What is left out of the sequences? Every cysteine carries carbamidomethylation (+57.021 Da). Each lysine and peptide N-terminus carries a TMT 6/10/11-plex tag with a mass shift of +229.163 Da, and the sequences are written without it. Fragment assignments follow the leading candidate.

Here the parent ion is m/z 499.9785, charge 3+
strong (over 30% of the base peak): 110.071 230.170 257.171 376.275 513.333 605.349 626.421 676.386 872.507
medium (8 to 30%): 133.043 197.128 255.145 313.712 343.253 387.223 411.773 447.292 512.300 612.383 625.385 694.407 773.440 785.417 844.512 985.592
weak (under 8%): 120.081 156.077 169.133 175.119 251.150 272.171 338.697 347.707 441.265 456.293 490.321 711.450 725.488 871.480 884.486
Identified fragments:
676.386,b4
257.171,y2^2
513.333,y2
376.275,y1
605.349,b3
110.071,H immonium
872.507,b6
230.170,intact tag
626.421,y3
313.712,y3^2
447.292,y6^2
844.512,a6
773.440,b5
411.773,y5^2
985.592,b7
343.253,b1
197.128,int. PV
169.133,int. PV-28
725.488,y4
490.321,b2
120.081,F immonium
251.150,int. IH
Proposed peptide: LFDAPVIHK, probability 99%
PTMs: only the fixed ones | Mass error: +1.1 ppm | Bonds covered: 8 of 8 | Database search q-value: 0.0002 | Neutral mass: 1496.914 Da

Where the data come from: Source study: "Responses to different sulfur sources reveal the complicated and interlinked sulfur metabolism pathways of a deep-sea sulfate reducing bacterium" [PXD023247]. Species sampled: Oceanidesulfovibrio marinus. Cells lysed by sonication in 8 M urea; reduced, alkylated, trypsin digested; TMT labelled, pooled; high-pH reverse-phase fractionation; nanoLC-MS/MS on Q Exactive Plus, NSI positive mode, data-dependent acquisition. Digested with trypsin. The instrument in this experiment was Q Exactive Plus; ions were fragmented by HCD.